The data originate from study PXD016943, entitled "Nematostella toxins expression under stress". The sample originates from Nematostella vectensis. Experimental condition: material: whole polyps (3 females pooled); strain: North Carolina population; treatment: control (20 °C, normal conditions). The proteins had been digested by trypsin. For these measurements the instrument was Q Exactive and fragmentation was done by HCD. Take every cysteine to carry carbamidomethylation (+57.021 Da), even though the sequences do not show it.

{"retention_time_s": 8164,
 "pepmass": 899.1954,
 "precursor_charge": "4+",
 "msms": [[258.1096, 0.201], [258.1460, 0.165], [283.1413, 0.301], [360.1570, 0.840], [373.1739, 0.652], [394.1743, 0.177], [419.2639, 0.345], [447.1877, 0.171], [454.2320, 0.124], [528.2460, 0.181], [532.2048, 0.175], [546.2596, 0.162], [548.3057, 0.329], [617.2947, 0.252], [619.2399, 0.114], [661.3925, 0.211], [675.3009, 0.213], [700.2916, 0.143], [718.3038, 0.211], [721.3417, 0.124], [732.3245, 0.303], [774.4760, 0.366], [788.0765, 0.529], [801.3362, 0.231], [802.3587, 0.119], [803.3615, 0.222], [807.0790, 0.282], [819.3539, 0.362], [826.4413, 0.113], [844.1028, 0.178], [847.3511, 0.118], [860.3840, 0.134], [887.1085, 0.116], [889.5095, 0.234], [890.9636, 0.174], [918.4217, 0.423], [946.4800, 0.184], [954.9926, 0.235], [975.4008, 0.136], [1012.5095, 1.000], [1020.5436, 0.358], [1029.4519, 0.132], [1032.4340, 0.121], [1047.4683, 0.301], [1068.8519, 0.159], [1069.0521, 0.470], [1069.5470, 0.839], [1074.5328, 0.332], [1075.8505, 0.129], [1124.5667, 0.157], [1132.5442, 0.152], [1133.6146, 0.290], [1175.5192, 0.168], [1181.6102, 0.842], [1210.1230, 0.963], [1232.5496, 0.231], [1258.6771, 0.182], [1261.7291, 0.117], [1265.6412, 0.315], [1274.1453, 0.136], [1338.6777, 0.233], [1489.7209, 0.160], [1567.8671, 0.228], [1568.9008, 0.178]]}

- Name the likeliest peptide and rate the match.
  TVGDPFDSVEQGPQIDQEQFDKIMDLIESGKK
Reliability: 99%

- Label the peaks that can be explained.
  419.2639 (y4) | 548.3057 (y5) | 661.3925 (y6) | 774.4760 (y7) | 889.5095 (y8) | 1020.5436 (y9) | 1133.6146 (y10) | 1261.7291 (y11) | 826.4413 (y14 2+) | 890.9636 (y15 2+) | 954.9926 (y16 2+) | 1012.5095 (y17 2+) | 1069.0521 (y18 2+) | 1181.6102 (y20 2+) | 788.0765 (y20 3+) | 1210.1230 (y21 2+) | 807.0790 (y21 3+) | 1274.1453 (y22 2+) | 1338.6777 (y23 2+) | 1074.5328 (y28 3+) | 258.1460 (b3) | 373.1739 (b4) | 617.2947 (b6) | 732.3245 (b7) | 819.3539 (b8) | 918.4217 (b9) | 1047.4683 (b10) | 1175.5192 (b11) | 1232.5496 (b12) | 946.4800 (y16-NH3 2+) | 1124.5667 (y19-NH3 2+) | 1265.6412 (y22-NH3 2+) | 801.3362 (b8-H2O) | 1029.4519 (b10-H2O) | 258.1096 (EQ internal) | 283.1413 (QGP internal) | 360.1570 (DPF internal) | 447.1877 (PFDS internal) | 454.2320 (PQID internal) | 546.2596 (PFDSV internal) | 675.3009 (PFDSVE internal) | 1069.5470 (y18 2+ isotope)

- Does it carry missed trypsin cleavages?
  n = 2; after K22 and K31.

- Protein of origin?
  Aldehyde dehydrogenase domain-containing protein (NEMVEDRAFT_v1g181421, A7RSB4), residues 325 to 356.

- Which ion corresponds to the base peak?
  It is y17 2+ at m/z 1012.5095: the last 17 residues (DQEQFDKIMDLIESGKK), charge 2+.

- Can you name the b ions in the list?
  b3, b4, b6, b7, b8, b9, b10, b11 and b12.